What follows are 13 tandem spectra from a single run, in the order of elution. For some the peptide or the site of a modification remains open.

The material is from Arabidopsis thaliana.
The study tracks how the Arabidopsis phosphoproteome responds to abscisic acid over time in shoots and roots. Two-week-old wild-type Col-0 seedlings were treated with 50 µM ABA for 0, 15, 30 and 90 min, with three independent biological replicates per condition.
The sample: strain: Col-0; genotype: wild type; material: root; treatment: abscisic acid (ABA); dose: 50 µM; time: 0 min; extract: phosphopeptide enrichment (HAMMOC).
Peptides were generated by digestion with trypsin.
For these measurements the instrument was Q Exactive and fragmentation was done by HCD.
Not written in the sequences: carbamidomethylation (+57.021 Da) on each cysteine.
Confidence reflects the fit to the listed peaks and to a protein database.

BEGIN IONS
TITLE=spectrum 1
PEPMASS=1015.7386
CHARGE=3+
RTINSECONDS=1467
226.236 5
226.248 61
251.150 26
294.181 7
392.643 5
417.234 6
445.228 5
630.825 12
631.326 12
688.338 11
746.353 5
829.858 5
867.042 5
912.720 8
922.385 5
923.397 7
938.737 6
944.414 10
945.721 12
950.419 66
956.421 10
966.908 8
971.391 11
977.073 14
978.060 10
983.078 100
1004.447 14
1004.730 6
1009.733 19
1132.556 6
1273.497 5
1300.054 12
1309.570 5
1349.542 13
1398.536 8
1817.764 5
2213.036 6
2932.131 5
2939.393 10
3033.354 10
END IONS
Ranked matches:
#1 IHGHGDS(+79.97)SSLSDS(+79.97)DDDKKSTSSSSSSFK, 15%
#2 IHGHGDSS(+79.97)SLSDS(+79.97)DDDKKSTSSSSSSFK, 10%
#3 IHGHGDSSS(+79.97)LSDS(+79.97)DDDKKSTSSSSSSFK, 10%
#4 IHGHGDS(+79.97)SSLS(+79.97)DSDDDKKSTSSSSSSFK, 10%
Marked peaks (best match): 251.150 -> b2; 294.181 -> y2; 392.643 -> b7++; 417.234 -> a4; 445.228 -> b4; 630.825 -> y12++; 631.326 -> y12++ M+1; 688.338 -> y13++; 983.078 -> precursor-H3PO4+++; 1004.447 -> y10; 1009.733 -> precursor-H2O+++; 1132.556 -> y11; 1273.497 -> b12; 2932.131 -> y27

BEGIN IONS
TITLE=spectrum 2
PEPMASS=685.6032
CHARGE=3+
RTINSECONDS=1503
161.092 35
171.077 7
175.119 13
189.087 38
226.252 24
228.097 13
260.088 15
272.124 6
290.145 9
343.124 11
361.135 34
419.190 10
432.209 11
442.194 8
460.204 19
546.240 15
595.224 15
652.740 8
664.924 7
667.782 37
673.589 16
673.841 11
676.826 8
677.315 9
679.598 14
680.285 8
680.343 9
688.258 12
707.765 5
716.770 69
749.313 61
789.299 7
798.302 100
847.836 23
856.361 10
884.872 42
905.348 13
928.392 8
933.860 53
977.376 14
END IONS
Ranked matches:
#1 TSGDVYGADTGSSRS(+79.97)DEDR, 30%
#2 TSGDVYGADTGSS(+79.97)RSDEDR, 25%
#3 TSGDVYGADTGS(+79.97)SRSDEDR, 25%
#4 TSGDVYGADT(+79.97)GSSRSDEDR, 15%
Marked peaks (best match): 161.092 -> a2; 171.077 -> b2-H2O; 175.119 -> y1; 189.087 -> b2; 228.097 -> b3-H2O; 260.088 -> internal-SGD; 272.124 -> internal-GDV; 290.145 -> y2; 343.124 -> b4-H2O; 361.135 -> b4; 419.190 -> y3; 432.209 -> a5; 442.194 -> b5-H2O; 460.204 -> b5; 546.240 -> y10-H3PO4++; 595.224 -> y10++; 652.740 -> y11++; 667.782 -> y13-H3PO4++; 679.598 -> precursor-H2O+++; 680.285 -> b7; 688.258 -> y12++; 707.765 -> y13-H2O++; 716.770 -> y13++; 749.313 -> y14-H3PO4++; 789.299 -> y14-H2O++; 798.302 -> y14++; 847.836 -> y15++; 856.361 -> y16-H3PO4++; 884.872 -> y17-H3PO4++; 905.348 -> y16++; 928.392 -> y18-H3PO4++; 933.860 -> y17++; 977.376 -> y18++

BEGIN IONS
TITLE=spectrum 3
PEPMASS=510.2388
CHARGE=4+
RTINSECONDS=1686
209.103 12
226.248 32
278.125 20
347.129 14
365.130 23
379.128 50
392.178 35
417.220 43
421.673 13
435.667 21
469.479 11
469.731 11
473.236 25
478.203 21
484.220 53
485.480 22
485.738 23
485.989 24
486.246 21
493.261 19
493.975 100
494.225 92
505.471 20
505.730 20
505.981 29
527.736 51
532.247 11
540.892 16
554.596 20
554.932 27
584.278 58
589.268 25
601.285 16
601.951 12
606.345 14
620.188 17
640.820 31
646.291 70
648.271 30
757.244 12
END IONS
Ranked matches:
#1 RRS(+79.97)EANLDASDHLASSTK, 45%
#2 RRSEANLDAS(+79.97)DHLASSTK, 15%
Marked peaks (best match): 473.236 -> y9++; 478.203 -> b12+++; 493.261 -> y5; 505.981 -> precursor-NH3++++; 606.345 -> y6; 648.271 -> b11++

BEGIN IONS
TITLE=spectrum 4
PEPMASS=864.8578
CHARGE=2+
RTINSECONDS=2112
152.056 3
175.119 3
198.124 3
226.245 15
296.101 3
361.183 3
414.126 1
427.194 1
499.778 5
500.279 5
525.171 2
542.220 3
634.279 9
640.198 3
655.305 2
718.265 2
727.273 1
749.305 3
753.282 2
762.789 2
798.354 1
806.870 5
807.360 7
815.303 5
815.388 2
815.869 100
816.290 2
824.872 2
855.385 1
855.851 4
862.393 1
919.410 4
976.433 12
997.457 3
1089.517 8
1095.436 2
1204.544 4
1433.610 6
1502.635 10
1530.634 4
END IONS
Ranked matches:
#1 KS(+79.97)GGDDIGGLDSGEGER, 99%
Mods: phosphorylation on S2; Chemical formula: C64H106N21O33P; Error: +0.6 ppm; Explained intensity: 75%; Backbone bonds with an ion: 10 of 16; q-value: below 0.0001
Marked peaks: 175.119 -> y1; 198.124 -> b2-H3PO4; 296.101 -> b2; 361.183 -> y3; 427.194 -> b5-H3PO4; 525.171 -> b5; 542.220 -> b6-H3PO4; 634.279 -> y6; 640.198 -> b6; 655.305 -> b7-H3PO4; 749.305 -> y7; 753.282 -> b7; 815.869 -> precursor-H3PO4++; 855.851 -> precursor-H2O++; 862.393 -> y8; 919.410 -> y9; 976.433 -> y10; 997.457 -> b11-H3PO4; 1089.517 -> y11; 1095.436 -> b11; 1204.544 -> y12; 1433.610 -> y15; 1502.635 -> y16-H3PO4

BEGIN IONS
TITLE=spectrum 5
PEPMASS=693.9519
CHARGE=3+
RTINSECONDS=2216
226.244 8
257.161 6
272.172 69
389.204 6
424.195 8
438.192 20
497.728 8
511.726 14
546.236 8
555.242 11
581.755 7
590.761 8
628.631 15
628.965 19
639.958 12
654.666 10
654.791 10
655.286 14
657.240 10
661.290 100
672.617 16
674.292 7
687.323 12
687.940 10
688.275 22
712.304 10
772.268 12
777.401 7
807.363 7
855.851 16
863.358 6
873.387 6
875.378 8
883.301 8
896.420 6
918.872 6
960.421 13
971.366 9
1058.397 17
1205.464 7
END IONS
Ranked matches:
#1 KQS(+79.97)NLSHFSAQDAM(+15.99)S(+79.97)PR, 60%
#2 KQSNLS(+79.97)HFSAQDAM(+15.99)S(+79.97)PR, 35%
Marked peaks (best match): 257.161 -> b2; 272.172 -> y2; 389.204 -> b7-H3PO4++; 438.192 -> b7++; 511.726 -> b8++; 546.236 -> b9-H2O++; 555.242 -> b9++; 581.755 -> b10-H2O++; 590.761 -> b10++; 654.791 -> b11++; 655.286 -> b11++ M+1; 657.240 -> y5; 661.290 -> precursor-H3PO4+++; 672.617 -> precursor-CH4SO+++; 674.292 -> y6-H3PO4; 687.940 -> precursor-H2O+++; 688.275 -> precursor-NH3+++; 712.304 -> b12++; 772.268 -> y6; 777.401 -> b7-H3PO4; 855.851 -> b15-H3PO4++; 863.358 -> y15-H3PO4++; 873.387 -> y8-H3PO4; 875.378 -> b7; 883.301 -> y7-NH3; 960.421 -> y9-H3PO4; 971.366 -> y8; 1058.397 -> y9; 1205.464 -> y10

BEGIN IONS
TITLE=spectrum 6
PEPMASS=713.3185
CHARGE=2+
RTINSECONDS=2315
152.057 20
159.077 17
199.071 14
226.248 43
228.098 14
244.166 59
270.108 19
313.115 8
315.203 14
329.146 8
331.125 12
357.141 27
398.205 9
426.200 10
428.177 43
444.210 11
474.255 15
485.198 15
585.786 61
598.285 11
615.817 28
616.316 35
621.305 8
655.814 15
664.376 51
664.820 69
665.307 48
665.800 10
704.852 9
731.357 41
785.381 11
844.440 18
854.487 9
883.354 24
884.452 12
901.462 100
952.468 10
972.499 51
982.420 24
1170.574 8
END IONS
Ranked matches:
#1 ESNIVDGSGS(+79.97)PGVK, 45%
#2 ESNIVDGS(+79.97)GSPGVK, 15%
Marked peaks (best match): 199.071 -> b2-H2O; 313.115 -> b3-H2O; 331.125 -> b3; 426.200 -> b4-H2O; 444.210 -> b4; 785.381 -> y9-H3PO4; 883.354 -> y9; 884.452 -> y10-H3PO4; 982.420 -> y10

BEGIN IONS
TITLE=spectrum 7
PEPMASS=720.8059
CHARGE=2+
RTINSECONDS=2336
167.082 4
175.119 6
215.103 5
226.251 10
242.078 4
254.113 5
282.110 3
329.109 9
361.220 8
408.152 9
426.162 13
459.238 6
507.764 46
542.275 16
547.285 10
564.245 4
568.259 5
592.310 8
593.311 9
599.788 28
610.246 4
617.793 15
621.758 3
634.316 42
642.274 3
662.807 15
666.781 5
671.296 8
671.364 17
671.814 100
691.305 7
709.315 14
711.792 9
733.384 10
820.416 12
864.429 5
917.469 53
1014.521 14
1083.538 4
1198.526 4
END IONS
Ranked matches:
#1 GSDS(+79.97)PPSVSGESVR, 99%
Mods: phosphorylation on S4; Chemical formula: C54H90N17O27P; Error: +3.0 ppm; Explained intensity: 74%; Backbone bonds with an ion: 8 of 13; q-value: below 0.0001
Marked peaks: 175.119 -> y1; 242.078 -> b3-H2O; 329.109 -> b4-H3PO4; 361.220 -> y3; 426.162 -> b5-H3PO4; 459.238 -> y9++; 507.764 -> y10++; 542.275 -> y11-H3PO4++; 547.285 -> y5; 599.788 -> y12-H3PO4++; 610.246 -> b7-H3PO4; 634.316 -> y6; 671.814 -> precursor-H3PO4++; 709.315 -> b8-H3PO4; 711.792 -> precursor-H2O++; 733.384 -> y7; 820.416 -> y8; 917.469 -> y9; 1014.521 -> y10; 1083.538 -> y11-H3PO4

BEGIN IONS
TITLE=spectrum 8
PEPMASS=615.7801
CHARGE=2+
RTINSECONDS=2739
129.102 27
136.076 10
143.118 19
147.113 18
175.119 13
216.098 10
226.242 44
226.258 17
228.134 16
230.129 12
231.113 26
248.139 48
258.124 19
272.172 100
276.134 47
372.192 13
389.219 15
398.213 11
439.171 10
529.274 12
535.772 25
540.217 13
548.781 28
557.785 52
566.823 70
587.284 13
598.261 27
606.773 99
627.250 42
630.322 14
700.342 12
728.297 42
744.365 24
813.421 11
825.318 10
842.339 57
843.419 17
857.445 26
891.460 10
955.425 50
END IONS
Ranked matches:
#1 QFLNTSTS(+79.97)PR, 98%
Mods: phosphorylation on S8; Chemical formula: C49H80N15O20P; Error: +1.2 ppm; Explained intensity: 61%; Backbone bonds with an ion: 8 of 9; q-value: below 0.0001
Marked peaks: 175.119 -> y1; 216.098 -> internal-NT; 228.134 -> internal-LN; 248.139 -> a2; 258.124 -> b2-H2O; 272.172 -> y2; 276.134 -> b2; 372.192 -> b3-NH3; 389.219 -> b3; 439.171 -> y3; 529.274 -> y5-H3PO4; 540.217 -> y4; 587.284 -> b5-NH3; 606.773 -> precursor-H2O++; 627.250 -> y5; 630.322 -> y6-H3PO4; 728.297 -> y6; 744.365 -> y7-H3PO4; 825.318 -> y7-NH3; 842.339 -> y7; 857.445 -> y8-H3PO4; 955.425 -> y8

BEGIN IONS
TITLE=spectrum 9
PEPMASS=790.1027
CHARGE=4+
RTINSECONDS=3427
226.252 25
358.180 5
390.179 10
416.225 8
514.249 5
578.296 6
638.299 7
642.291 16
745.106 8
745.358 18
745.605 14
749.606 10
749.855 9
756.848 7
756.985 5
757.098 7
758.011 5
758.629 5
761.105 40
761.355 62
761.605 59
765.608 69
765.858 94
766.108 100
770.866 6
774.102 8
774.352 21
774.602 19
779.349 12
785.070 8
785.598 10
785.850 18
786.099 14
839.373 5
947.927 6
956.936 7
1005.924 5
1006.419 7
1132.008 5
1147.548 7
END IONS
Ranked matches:
#1 YS(+79.97)SLRAPSSSEGWEHQQPATVHGYQM(+15.99)K, 15%
#2 YSS(+79.97)LRAPSSSEGWEHQQPATVHGYQM(+15.99)K, 10%
#3 YSSLRAPS(+79.97)SSEGWEHQQPATVHGYQM(+15.99)K, 10%
#4 YSSLRAPSS(+79.97)SEGWEHQQPATVHGYQM(+15.99)K, 10%
Marked peaks (best match): 358.180 -> y6-CH4SO++; 390.179 -> y6++; 514.249 -> y13+++; 578.296 -> y5-CH4SO; 638.299 -> y11++; 642.291 -> y5; 765.608 -> precursor-H3PO4++++; 765.858 -> precursor-H3PO4++++ M+1; 766.108 -> precursor-H3PO4++++ M+2; 770.866 -> y13++; 774.102 -> precursor-CH4SO++++; 774.352 -> precursor-CH4SO++++ M+1; 774.602 -> precursor-CH4SO++++ M+2; 779.349 -> y6; 785.598 -> precursor-H2O++++; 785.850 -> precursor-NH3++++; 786.099 -> precursor-NH3++++ M+1; 839.373 -> b22+++; 947.927 -> y16-H2O++; 956.936 -> y16++; 1005.924 -> b17++; 1006.419 -> b17++ M+1; 1147.548 -> y10

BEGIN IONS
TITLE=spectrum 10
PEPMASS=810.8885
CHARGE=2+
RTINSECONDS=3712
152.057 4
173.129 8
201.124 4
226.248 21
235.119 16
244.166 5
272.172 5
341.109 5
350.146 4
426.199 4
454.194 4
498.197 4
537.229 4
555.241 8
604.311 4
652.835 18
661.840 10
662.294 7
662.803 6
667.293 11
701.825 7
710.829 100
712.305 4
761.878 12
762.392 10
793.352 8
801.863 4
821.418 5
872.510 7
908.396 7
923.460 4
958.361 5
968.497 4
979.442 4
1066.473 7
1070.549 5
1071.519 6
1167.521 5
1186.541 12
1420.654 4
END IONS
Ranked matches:
#1 TVPHDYSPLISS(+79.97)PK, 75%
#2 TVPHDYSPLIS(+79.97)SPK, 25%
Marked peaks (best match): 173.129 -> a2; 201.124 -> b2; 235.119 -> internal-PH; 244.166 -> y2; 350.146 -> internal-PHD; 498.197 -> y4; 661.840 -> y12-H3PO4++; 701.825 -> y12-H2O++; 710.829 -> y12++; 821.418 -> y7; 1071.519 -> y9; 1186.541 -> y10; 1420.654 -> y12

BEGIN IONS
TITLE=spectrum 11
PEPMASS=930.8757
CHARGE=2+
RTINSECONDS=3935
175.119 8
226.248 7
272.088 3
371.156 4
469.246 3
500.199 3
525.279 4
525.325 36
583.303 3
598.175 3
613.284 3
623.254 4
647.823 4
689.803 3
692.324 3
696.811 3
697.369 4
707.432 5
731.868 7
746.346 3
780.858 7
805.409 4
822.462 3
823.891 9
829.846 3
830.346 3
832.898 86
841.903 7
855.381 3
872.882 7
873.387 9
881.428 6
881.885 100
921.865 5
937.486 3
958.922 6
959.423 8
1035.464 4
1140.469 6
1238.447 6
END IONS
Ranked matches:
#1 SDS(+79.97)VELDDDLS(+79.97)PPRR, 98%
Mods: phosphorylation on S3 and phosphorylation on S11; Chemical formula: C69H115N21O35P2; Error: +1.5 ppm; Explained intensity: 56%; Backbone bonds with an ion: 9 of 14
Marked peaks: 175.119 -> y1; 272.088 -> b3-H3PO4; 371.156 -> b4-H3PO4; 469.246 -> y8-H3PO4++; 500.199 -> b5-H3PO4; 525.325 -> y4; 583.303 -> y10-H3PO4++; 598.175 -> b5; 613.284 -> b6-H3PO4; 647.823 -> y11-H3PO4++; 692.324 -> y5; 696.811 -> y11++; 707.432 -> y6-H3PO4; 746.346 -> y12++; 780.858 -> y13-H3PO4++; 805.409 -> y6; 822.462 -> y7-H3PO4; 829.846 -> y13++; 830.346 -> y13++ M+1; 881.885 -> precursor-H3PO4++; 921.865 -> precursor-H2O++; 937.486 -> y8-H3PO4; 1035.464 -> y8; 1238.447 -> b11-H3PO4

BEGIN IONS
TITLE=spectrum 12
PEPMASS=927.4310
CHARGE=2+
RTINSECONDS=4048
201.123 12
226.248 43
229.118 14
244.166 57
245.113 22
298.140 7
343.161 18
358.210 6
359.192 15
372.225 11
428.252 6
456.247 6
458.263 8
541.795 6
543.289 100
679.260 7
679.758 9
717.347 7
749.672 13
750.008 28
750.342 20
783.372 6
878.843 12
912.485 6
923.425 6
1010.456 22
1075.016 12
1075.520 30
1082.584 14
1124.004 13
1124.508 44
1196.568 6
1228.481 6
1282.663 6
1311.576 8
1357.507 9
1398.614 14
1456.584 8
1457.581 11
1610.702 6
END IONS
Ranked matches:
#1 LDNLSDSVSGQT(+79.97)VVDPK, 90%
#2 LDNLSDSVS(+79.97)GQTVVDPK, 10%
Mods: phosphorylation on T12; Chemical formula: C74H125N20O33P; Error: +1.0 ppm; Explained intensity: 31%; Backbone bonds with an ion: 10 of 16; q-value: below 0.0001
Marked peaks (best match): 201.123 -> a2; 229.118 -> b2; 244.166 -> y2; 343.161 -> b3; 359.192 -> y3; 428.252 -> a4; 456.247 -> b4; 458.263 -> y4; 912.485 -> y9-H3PO4; 923.425 -> y8; 1010.456 -> y9; 1196.568 -> y11; 1311.576 -> y12; 1398.614 -> y13; 1610.702 -> b15

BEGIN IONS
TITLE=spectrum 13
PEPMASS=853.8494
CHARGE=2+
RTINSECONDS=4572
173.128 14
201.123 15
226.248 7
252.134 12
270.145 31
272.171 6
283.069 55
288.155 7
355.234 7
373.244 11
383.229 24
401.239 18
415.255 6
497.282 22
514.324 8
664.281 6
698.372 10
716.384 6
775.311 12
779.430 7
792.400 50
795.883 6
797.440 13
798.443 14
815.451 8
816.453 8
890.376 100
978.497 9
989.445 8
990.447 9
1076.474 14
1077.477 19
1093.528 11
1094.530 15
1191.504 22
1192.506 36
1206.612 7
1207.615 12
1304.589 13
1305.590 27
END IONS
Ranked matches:
#1 ELPEQIDTSTYM(+15.99)PS(+79.97), 60%
Marked peaks: 283.069 -> y2